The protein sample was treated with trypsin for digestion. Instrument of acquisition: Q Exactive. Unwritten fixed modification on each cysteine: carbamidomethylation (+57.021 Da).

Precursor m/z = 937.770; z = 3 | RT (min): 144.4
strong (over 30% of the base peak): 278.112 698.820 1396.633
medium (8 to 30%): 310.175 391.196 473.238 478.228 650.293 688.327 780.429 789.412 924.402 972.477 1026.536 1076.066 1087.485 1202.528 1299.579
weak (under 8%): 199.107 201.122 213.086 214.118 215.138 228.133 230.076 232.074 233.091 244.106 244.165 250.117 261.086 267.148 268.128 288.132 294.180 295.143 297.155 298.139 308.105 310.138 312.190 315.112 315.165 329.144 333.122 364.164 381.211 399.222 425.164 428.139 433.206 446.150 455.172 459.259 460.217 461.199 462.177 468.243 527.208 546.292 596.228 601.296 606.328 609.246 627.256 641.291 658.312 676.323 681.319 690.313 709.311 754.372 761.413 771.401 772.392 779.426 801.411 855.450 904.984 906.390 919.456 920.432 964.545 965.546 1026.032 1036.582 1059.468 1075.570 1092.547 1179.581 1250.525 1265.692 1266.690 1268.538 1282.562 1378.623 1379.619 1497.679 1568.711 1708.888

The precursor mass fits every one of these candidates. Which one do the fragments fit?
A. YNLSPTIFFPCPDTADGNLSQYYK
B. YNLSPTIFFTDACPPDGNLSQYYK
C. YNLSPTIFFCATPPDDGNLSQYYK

C (YNLSPTIFFCATPPDDGNLSQYYK). In terms of matched b and y ions, the counts are 12 for A, 12 for B and 18 for C.

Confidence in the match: 0.99
Marked peaks: 310.175 y2 +YK, 473.238 y3 +Y, 601.296 y4 +Q, 688.327 y5 +S, 801.411 y6 +L, 972.477 y8 +GN, 1202.528 y10 +DD, 1299.579 y11 +P, 650.293 y11^2, 1396.633 y12 +P, 698.820 y12^2, 1497.679 y13 +T, 1568.711 y14 +A, 278.112 b2 +YN, 391.196 b3 +L, 478.228 b4 +S, 676.323 b6 +PT, 789.412 b7 +I, 1282.562 y11-NH3, 641.291 y11-H2O^2, 1378.623 y12-H2O, 690.313 y12-NH3^2, 261.086 b2-NH3, 460.217 b4-H2O, 461.199 b4-NH3, 658.312 b6-H2O, 771.401 b7-H2O, 772.392 b7-NH3, 919.456 b8-NH3, 250.117 a2, 761.413 a7, 199.107 internal-PT, 201.122 internal-LS, 213.086 internal-PD, 215.138 internal-TI, 228.133 internal-NL, 232.074 internal-CA, 267.148 internal-FF-CO, 294.180 internal-PTI-H2O, 295.143 internal-FF, 297.155 internal-NLS-H2O, 308.105 internal-FC, 310.138 internal-PPD, 312.190 internal-PTI, 315.112 internal-CAT-H2O, 315.165 internal-NLS, 333.122 internal-CAT, 399.222 internal-LSPT, 425.164 internal-PPDD, 455.172 internal-FFC, 459.259 internal-PTIF, 596.228 internal-PPDDGN, 606.328 internal-PTIFF, 1379.619 y12-H2O isotope